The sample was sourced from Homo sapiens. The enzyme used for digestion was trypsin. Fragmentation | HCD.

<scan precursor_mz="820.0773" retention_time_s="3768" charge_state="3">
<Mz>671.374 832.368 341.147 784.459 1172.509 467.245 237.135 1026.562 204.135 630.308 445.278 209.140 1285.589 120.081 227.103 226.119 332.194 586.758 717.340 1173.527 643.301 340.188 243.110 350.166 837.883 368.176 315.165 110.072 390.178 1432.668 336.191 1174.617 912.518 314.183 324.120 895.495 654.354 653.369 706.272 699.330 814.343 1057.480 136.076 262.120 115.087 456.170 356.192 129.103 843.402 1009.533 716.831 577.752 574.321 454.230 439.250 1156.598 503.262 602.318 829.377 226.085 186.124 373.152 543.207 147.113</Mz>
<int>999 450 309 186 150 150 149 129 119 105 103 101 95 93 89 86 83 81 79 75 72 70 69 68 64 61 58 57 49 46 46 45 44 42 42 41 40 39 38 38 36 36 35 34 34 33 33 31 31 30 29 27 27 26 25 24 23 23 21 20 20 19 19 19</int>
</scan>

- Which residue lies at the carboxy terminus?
  Residue: lysine (K).

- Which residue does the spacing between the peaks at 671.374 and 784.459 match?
  The spacing comes out at 113.085. That corresponds to leucine or isoleucine (L/I), residue mass 113.084.

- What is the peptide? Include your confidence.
  1) HVMVYSDPQDLFNQIPELQGK	0.99

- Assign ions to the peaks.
  imm(H) (110.07), imm(F) (120.08), y_1-H2O (129.10), imm(Y) (136.08), y_1 (147.11), y_2-H2O (186.12), y_2 (204.14), a_2 (209.14), int(PQ) (226.12), int(PE) (227.10), b_2 (237.14), int(NQ) (243.11), int(FN) (262.12), y_3-H2O (314.18), y_3-NH3 (315.17), y_3 (332.19), y_6^2 (336.19), int(IPE) (340.19), int(DPQ) (341.15), b_3-H2O (350.17), int(NQI) (356.19), b_3 (368.18), int(FNQ) (390.18), a_4 (439.25), y_4 (445.28), int(PQDL) (454.23), b_4 (467.25), int(LFNQ) (503.26), y_5 (574.32), b_10-H2O^2 (577.75), b_10^2 (586.76), a_5 (602.32), b_5 (630.31), b_11^2 (643.30), y_6-H2O (653.37), y_6-NH3 (654.35), y_6 (671.37), b_6-H2O (699.33), b_12^2 (716.83), b_6 (717.34), y_7 (784.46), b_14-NH3^2 (829.38), b_7 (832.37), b_14^2 (837.88), y_8-NH3 (895.50), y_8 (912.52), y_9-NH3 (1009.53), y_9 (1026.56), b_9 (1057.48), y_10-NH3 (1156.60), b_10 (1172.51), b_11 (1285.59), b_12 (1432.67)

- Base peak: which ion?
  The peak at m/z 671.374 is assigned to y_6, which represents the last 6 residues (PELQGK), charge 1+.